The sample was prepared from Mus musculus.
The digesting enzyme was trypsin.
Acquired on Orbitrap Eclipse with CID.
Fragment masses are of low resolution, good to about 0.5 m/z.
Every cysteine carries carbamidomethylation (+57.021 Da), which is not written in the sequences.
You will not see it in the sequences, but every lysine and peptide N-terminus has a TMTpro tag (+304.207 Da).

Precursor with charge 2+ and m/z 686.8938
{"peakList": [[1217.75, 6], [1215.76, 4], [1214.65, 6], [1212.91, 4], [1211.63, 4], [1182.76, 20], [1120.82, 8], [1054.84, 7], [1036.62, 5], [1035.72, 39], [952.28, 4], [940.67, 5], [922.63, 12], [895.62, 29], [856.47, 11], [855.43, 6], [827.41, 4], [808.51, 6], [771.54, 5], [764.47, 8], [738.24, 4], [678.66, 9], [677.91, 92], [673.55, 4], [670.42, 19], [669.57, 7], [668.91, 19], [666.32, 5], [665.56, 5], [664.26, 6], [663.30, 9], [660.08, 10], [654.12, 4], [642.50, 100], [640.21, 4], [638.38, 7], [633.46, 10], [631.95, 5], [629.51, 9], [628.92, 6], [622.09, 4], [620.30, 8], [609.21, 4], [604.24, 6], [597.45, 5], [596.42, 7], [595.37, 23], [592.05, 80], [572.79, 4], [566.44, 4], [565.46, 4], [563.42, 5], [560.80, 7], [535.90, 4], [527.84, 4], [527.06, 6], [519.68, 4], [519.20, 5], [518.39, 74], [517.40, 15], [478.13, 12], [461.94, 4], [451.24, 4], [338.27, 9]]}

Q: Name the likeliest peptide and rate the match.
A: LVYQNIFTA (0.99)

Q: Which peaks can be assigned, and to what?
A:
  677.91 precursor-H2O++
  1035.72 b6+
  1182.76 b7+
  517.40 b2+
  922.63 b5+
  856.47 y7+
  338.27 y3+
  808.51 b4+
  1036.62 b6+ isotope
  565.46 y5+
  451.24 y4+

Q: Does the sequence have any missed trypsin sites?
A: None were missed.

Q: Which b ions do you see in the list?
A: b2, b4, b5, b6 and b7.

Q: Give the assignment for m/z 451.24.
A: The peak at m/z 451.24 is assigned to y4+, which represents the last 4 residues (IFTA), charge 1+.

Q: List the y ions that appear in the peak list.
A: y3, y4, y5 and y7.